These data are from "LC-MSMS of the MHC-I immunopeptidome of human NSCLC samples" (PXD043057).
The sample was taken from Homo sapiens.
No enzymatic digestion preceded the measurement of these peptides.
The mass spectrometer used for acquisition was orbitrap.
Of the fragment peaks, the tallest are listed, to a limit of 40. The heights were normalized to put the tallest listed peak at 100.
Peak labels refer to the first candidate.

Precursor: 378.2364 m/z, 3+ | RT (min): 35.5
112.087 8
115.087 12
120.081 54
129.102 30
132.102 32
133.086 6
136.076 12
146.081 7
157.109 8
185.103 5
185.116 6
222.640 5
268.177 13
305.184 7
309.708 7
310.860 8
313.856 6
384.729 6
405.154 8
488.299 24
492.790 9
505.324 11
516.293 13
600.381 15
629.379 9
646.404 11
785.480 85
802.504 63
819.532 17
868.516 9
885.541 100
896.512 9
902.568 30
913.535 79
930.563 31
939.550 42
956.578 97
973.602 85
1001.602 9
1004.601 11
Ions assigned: [(785.480, "b6-17"), (973.602, "a8"), (913.535, "b7-17"), (802.504, "b6"), (120.081, "immonium F"), (132.102, "y1"), (930.563, "b7"), (902.568, "a7"), (600.381, "y5"), (516.293, "b4-17"), (268.177, "b2-17"), (646.404, "b5"), (1004.601, "y8"), (492.790, "b8-17(2+)"), (1001.602, "b8"), (629.379, "b5-17"), (112.087, "immonium R-17"), (185.116, "b3-17(2+)")]
Possible identities:
- KRTFLRQAL (99%)
Calculated monoisotopic mass: 1131.6877 Da
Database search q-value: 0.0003
Precursor neutral mass: 1131.687 Da